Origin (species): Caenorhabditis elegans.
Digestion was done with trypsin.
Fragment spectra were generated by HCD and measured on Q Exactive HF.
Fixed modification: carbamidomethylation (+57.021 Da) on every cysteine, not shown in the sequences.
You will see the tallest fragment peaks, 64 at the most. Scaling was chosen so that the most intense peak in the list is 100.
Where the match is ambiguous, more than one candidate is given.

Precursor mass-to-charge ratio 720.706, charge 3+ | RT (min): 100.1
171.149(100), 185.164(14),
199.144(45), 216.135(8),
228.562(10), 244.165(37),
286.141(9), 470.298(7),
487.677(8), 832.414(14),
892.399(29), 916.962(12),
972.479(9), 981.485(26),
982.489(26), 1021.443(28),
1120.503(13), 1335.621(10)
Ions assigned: y2 (244.165) | y10 (892.399) | y11 (1021.443) | y12 (1120.503) | y14 (1335.621) | y19++ (916.962) | y20++ (981.485) | b2 (199.144) | y20-H2O++ (972.479) | a2 (171.149) | internal-SK (216.135) | internal-VEG (286.141)
Ranked matches: {"VVEGLDIVSKVEGN[+0.9840]GSSSGTPK": "75%"}
Neutral mass: 2159.096 Da